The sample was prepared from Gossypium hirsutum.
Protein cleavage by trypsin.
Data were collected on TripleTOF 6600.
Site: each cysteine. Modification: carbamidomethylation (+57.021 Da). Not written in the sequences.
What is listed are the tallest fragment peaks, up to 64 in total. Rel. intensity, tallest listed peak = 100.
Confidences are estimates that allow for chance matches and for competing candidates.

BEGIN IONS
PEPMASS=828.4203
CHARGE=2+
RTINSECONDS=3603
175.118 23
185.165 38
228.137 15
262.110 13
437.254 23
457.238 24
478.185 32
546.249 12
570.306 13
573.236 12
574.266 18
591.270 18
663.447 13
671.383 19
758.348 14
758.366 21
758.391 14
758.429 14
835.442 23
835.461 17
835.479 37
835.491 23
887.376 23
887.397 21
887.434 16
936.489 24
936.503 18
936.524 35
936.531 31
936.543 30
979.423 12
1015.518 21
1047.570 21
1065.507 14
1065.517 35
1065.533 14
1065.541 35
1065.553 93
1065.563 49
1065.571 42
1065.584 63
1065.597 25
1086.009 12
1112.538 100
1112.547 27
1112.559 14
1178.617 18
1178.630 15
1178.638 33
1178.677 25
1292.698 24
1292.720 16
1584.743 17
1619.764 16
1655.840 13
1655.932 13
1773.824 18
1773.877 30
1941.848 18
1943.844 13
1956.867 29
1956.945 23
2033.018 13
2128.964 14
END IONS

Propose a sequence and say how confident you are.
ESFNIETGDIIYVR
Match probability: 99%

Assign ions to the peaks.
175.118 → y(1)
437.254 → y(3)
478.185 → b(4)
591.270 → b(5)
835.461 → y(7)
936.524 → y(8)
1065.553 → y(9)
1178.638 → y(10)
1292.698 → y(11)

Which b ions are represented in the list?
b4 and b5.

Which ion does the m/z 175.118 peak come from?
Peak at m/z 175.118, assigned y(1): the last residue (R), charge 1+.